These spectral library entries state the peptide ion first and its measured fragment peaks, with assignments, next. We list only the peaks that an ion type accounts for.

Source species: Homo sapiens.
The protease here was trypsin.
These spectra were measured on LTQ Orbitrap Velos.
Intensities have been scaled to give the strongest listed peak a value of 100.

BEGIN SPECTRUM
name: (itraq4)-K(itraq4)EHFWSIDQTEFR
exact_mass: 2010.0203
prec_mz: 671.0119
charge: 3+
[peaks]
'110.071': 31 "imm H"
'120.080': 80 "imm F"
'158.092': 11 "y1-NH3"
'159.091': 64 "imm W"
'175.119': 35 "y1"
'273.678': 10 "b2++"
'342.207': 42 "b3++"
'415.741': 98 "b4++"
'417.307': 9 "b1"
'451.231': 10 "y3"
'499.775': 7 "b5-H2O++"
'508.780': 36 "b5++"
'543.292': 77 "b6-H2O++"
'546.348': 39 "b2"
'552.295': 58 "b6++"
'599.834': 12 "b7-H2O++"
'655.413': 33 "a3"
'662.325': 16 "y5-H2O"
'663.308': 27 "y5-NH3"
'665.015': 10 "parent-H2O+++"
'665.342': 11 "parent-NH3+++"
'666.352': 34 "b8++"
'680.335': 98 "y5"
'730.380': 9 "b9++"
'778.337': 7 "y6-NH3"
'795.362': 100 "y6"
'802.480': 20 "a4"
'830.478': 29 "b4"
'908.445': 38 "y7"
'995.476': 51 "y8"
'1181.553': 41 "y9"
END SPECTRUM
Chance of being right: 99%

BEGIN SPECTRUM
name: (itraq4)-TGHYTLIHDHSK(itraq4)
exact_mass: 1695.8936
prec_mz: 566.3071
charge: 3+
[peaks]
'110.072': 65 "imm H"
'136.076': 9 "imm Y"
'145.108': 11 "cleaved tag"
'195.089': 8 "internal GH"
'218.163': 9 "a1"
'225.099': 7 "internal HS"
'246.158': 6 "b1"
'249.153': 4 "y3-H2O++"
'251.152': 6 "internal IH"
'253.094': 42 "internal HD"
'258.158': 15 "y3++"
'274.189': 4 "y1-NH3"
'291.216': 39 "y1"
'301.131': 5 "internal HY"
'302.156': 9 "b4++"
'306.667': 6 "y4-H2O++"
'315.672': 13 "y4++"
'343.674': 49 "b5-H2O++"
'352.680': 43 "b5++"
'358.155': 3 "internal GHY"
'360.238': 5 "y2-H2O"
'366.179': 6 "internal IHD"
'375.196': 10 "y5-H2O++"
'378.249': 77 "y2"
'384.202': 47 "y5++"
'400.217': 16 "b6-H2O++"
'409.222': 16 "b6++"
'412.245': 15 "a3"
'440.240': 28 "b3"
'497.297': 19 "y3-H2O"
'515.309': 100 "y3"
'534.297': 3 "b8++"
'547.811': 5 "y8++"
'560.305': 11 "parent-H2O+++"
'575.309': 10 "a4"
'591.808': 13 "b9++"
'603.304': 19 "b4"
'612.326': 9 "y4-H2O"
'629.345': 9 "y9++"
'630.336': 52 "y4"
'686.341': 34 "b5-H2O"
'697.875': 3 "y10++"
'698.375': 4 "y10++ isotope"
'704.353': 16 "b5"
'726.384': 5 "y11++"
'749.385': 8 "y5-H2O"
'767.395': 42 "y5"
'789.442': 7 "a6"
'799.428': 21 "b6-H2O"
'817.437': 28 "b6"
'880.484': 9 "y6"
'902.522': 3 "a7"
'930.522': 12 "b7"
'1094.610': 5 "y8"
'1182.608': 3 "b9"
'1257.679': 4 "y9"
END SPECTRUM
Chance of being right: 99%

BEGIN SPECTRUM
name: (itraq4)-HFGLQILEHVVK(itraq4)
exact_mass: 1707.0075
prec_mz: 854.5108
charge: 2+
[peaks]
'110.071': 69 "imm H"
'120.081': 5 "imm F"
'143.117': 4 "internal GL-CO"
'171.114': 2 "internal GL"
'209.139': 10 "internal HV-CO"
'237.134': 8 "internal HV"
'242.149': 9 "internal LQ"
'249.098': 7 "internal EH-H2O"
'254.173': 9 "a1"
'267.107': 11 "internal EH"
'282.167': 31 "b1"
'291.214': 100 "y1"
'299.170': 13 "internal GLQ"
'336.203': 4 "internal HVV"
'355.232': 3 "internal LQI"
'366.175': 10 "internal EHV"
'380.191': 11 "internal LEH"
'429.238': 7 "b2"
'446.239': 11 "internal FGLQ"
'486.257': 19 "b3"
'489.350': 28 "y3"
'493.275': 4 "internal ILEH"
'571.344': 18 "a4"
'599.342': 19 "b4"
'626.409': 20 "y4"
'727.399': 39 "b5"
'755.458': 5 "y5"
'812.487': 3 "a6"
'840.481': 11 "b6"
'953.573': 5 "b7"
'1082.598': 2 "b8"
END SPECTRUM
Chance of being right: 99%

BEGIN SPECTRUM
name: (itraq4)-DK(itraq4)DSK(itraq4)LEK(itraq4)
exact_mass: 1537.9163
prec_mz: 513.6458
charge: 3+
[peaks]
'260.139': 6 "b1"
'291.218': 19 "y1"
'324.187': 5 "b3++"
'420.262': 5 "y2"
'427.274': 38 "y7+++"
'437.788': 3 "y5-H2O++"
'446.793': 100 "y5++"
'495.302': 3 "y6-H2O++"
'503.804': 8 "b5++"
'504.306': 9 "y6++"
'507.649': 11 "parent-H2O+++"
'532.341': 4 "b2"
'533.346': 13 "y3"
'560.345': 5 "b6++"
'602.371': 3 "internal SK(itraq4)LE"
'624.868': 9 "b7++"
'640.407': 16 "y7++"
'647.367': 63 "b3"
'892.582': 4 "y5"
END SPECTRUM
Chance of being right: 98%

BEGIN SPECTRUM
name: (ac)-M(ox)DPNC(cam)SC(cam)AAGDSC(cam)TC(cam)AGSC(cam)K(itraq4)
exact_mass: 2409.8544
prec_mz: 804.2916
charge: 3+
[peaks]
'133.043': 20 "imm C(cam)"
'145.108': 11 "cleaved tag"
'162.059': 8 "a1"
'190.054': 85 "b1"
'241.081': 7 "b2-CH4SO"
'242.078': 2 "internal GDS-H2O"
'244.092': 6 "internal AGD"
'260.088': 4 "internal GDS"
'287.069': 5 "b2-H2O"
'289.098': 3 "internal C(cam)AG"
'291.216': 23 "y1"
'303.112': 4 "internal C(cam)AA"
'305.080': 18 "b2"
'319.107': 4 "internal SC(cam)A"
'327.131': 11 "internal DPN"
'372.133': 11 "internal PNC(cam)"
'390.144': 2 "internal SC(cam)AA"
'413.687': 4 "y6++"
'451.247': 30 "y2"
'452.181': 3 "b4-CH4SO"
'459.166': 7 "internal PNC(cam)S"
'487.161': 7 "internal DPNC(cam)"
'516.178': 5 "b4"
'538.279': 28 "y3"
'577.290': 9 "y4-H2O"
'595.301': 100 "y4"
'612.206': 2 "b5-CH4SO"
'619.193': 3 "internal PNC(cam)SC(cam)"
'648.325': 3 "y5-H2O"
'666.338': 61 "y5"
'676.207': 14 "b5"
'690.233': 6 "internal PNC(cam)SC(cam)A"
'808.360': 3 "y6-H2O"
'809.346': 4 "y6-NH3"
'826.369': 35 "y6"
'927.416': 20 "y7"
'1174.485': 3 "y9"
'1346.526': 3 "y11"
END SPECTRUM
Chance of being right: 99%